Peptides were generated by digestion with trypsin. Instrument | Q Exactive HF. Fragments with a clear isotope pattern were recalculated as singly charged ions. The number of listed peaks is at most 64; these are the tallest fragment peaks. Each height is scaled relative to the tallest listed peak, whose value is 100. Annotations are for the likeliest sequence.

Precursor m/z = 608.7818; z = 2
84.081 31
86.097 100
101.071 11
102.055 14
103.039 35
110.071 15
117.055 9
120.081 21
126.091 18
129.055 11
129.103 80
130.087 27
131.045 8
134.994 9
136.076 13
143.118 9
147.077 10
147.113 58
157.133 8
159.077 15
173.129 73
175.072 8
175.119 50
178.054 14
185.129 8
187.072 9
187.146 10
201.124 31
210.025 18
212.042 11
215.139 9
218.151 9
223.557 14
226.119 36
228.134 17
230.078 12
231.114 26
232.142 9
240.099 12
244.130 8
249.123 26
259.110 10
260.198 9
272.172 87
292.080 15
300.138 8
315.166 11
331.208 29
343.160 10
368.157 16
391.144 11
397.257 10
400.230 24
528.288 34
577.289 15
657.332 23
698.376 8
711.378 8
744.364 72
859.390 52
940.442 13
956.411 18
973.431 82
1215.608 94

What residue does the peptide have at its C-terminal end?
K, that is, lysine.

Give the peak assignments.
147.11 → y1 +K
260.20 → y2 +I
397.26 → y3 +H
711.38 → y6 +DQA
940.44 → y8 +DN
129.10 → y1-H2O
130.09 → y1-NH3
259.11 → b2-H2O
102.06 → a1
249.12 → a2
84.08 → immonium K-NH3
86.10 → immonium L/I
101.07 → immonium Q
110.07 → immonium H
120.08 → immonium F

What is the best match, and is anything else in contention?
EFDNDQAHIK
Confidence: secure, 99%
Alternatives: -

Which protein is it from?
Cysteine desulfurase, mitochondrial (NFS1, P25374, Saccharomyces cerevisiae), residues 355 to 364.

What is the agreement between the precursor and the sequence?
The expected m/z is 608.7833, making the error -2.4 ppm.

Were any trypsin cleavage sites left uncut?
Missed sites: 0.